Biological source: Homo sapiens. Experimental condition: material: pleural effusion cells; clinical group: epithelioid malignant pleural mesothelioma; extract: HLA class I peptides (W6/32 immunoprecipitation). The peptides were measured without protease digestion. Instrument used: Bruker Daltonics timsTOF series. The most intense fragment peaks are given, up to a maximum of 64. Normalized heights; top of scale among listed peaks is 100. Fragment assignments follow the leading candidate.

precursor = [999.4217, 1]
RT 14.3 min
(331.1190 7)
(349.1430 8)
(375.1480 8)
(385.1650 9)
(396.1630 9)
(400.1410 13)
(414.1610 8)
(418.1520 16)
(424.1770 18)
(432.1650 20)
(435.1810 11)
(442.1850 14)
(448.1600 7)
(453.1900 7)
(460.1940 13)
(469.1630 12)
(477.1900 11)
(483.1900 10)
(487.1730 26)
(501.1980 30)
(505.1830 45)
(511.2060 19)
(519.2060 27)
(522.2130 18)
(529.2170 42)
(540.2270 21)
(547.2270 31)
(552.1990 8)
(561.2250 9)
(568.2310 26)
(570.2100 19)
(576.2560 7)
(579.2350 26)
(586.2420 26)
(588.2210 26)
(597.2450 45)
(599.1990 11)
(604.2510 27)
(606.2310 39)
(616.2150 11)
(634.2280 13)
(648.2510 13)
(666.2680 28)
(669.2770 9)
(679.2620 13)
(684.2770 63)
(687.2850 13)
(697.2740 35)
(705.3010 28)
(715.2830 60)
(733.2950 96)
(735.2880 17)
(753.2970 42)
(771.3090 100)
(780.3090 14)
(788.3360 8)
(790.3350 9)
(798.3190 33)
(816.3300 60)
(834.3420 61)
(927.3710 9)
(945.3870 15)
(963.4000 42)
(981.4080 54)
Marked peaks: 331.1190 is internal GSGE | 375.1480 is internal SGET | 396.1630 is y(3) | 435.1810 is y(4)-H2O | 442.1850 is b(5)-H2O | 453.1900 is y(4) | 460.1940 is b(5) | 522.2130 is y(5)-H2O | 529.2170 is b(6)-H2O | 540.2270 is y(5) | 547.2270 is b(6) | 576.2560 is a(7) | 579.2350 is y(6)-H2O | 586.2420 is b(7)-H2O | 597.2450 is y(6) | 604.2510 is b(7) | 666.2680 is y(7)-H2O | 684.2770 is y(7) | 705.3010 is a(8) | 715.2830 is b(8)-H2O | 733.2950 is b(8) | 753.2970 is y(8)-H2O | 771.3090 is y(8) | 816.3300 is b(9)-H2O | 834.3420 is b(9) | 981.4080 is p-H2O
Best candidate: EVSSGSGETF, very high, 99%
Mods: none | Monoisotopic mass: 998.4193 Da | Explained intensity: 57% | Backbone bonds with an ion: 8 of 9 | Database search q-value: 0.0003 | Protein: Allograft inflammatory factor 1 (AIF1, P55008) | Protein's organism: Homo sapiens | Neutral mass: 998.414 Da